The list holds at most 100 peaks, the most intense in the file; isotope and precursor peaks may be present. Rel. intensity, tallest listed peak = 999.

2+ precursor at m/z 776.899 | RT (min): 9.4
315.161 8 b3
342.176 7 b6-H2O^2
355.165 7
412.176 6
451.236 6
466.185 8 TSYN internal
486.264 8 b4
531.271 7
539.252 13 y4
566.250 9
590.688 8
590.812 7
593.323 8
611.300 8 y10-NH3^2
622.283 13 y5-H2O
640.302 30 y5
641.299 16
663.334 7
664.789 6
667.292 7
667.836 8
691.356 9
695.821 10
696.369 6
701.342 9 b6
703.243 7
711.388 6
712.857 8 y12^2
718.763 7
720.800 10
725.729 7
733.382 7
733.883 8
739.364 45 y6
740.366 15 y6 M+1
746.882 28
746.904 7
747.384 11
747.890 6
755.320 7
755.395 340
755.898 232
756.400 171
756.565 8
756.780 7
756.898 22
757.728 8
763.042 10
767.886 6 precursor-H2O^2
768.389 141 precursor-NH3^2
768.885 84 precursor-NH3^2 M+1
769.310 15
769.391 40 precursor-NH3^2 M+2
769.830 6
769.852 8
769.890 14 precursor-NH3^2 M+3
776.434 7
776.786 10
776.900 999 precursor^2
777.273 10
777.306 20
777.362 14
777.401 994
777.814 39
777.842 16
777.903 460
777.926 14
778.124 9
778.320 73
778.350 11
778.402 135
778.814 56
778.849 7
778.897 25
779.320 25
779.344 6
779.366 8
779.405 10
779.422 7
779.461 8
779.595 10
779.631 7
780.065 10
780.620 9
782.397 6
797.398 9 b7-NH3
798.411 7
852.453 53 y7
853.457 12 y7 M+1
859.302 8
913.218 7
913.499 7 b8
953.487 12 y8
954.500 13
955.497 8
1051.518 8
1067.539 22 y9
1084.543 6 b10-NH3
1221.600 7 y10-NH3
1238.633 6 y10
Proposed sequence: KGEK[Carbamyl]NTIVTSYNR
Reliability: 55%
Other possibilities: K[Carbamyl]GEKNTIVTSYNR [35%]
The site of the modification is ambiguous.
Neutral mass: 1551.783 Da

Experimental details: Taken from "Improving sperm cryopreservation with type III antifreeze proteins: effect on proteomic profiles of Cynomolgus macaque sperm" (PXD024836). Digestion protease: trypsin. Acquisition was done on timsTOF Pro.